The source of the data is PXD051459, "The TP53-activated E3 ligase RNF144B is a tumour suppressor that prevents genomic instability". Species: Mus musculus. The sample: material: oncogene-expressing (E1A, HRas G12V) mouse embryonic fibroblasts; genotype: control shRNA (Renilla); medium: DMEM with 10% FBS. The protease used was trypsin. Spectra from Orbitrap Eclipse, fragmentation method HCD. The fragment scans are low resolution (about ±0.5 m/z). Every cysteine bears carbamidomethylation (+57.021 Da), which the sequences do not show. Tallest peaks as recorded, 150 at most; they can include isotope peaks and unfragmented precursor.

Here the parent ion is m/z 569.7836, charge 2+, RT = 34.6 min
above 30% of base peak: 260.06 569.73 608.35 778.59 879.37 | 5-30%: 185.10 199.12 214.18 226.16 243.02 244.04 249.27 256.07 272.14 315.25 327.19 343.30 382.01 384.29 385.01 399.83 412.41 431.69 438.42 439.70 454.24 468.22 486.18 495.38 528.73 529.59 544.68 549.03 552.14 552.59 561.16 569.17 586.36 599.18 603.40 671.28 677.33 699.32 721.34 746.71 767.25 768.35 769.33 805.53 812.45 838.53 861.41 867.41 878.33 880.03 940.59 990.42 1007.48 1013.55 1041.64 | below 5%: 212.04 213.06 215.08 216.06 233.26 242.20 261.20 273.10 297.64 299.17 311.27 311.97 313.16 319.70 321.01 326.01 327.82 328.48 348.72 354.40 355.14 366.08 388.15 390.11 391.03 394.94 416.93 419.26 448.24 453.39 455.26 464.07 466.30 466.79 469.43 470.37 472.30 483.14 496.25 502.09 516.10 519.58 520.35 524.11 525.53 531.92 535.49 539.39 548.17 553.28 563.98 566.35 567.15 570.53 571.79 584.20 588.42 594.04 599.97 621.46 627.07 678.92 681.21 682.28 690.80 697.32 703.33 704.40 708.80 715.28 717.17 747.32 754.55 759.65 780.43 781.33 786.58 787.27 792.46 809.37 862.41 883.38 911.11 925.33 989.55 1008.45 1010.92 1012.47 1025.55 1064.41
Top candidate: MQTGLSCTLK
Confidence: very high
Elemental formula: C46H83N13O16S2 | Precursor mass error: +0.4 ppm | Protein: Nibrin (Nbn, Q9R207) | Protein's organism: Mus musculus | Stretches of unproven order: Q2-T3, S6-K10
Peak identities: 608.35 y(5) | 721.34 y(6) +L | 778.59 y(7) +G | 1007.48 y(9) +QT | 990.42 y(9)-17 | 495.38 y(9)-18(2+) | 243.02 b(2)-17 | 260.06 b(2) or y(2) | 879.37 y(8) or b(8) | 1008.45 y(9) iso1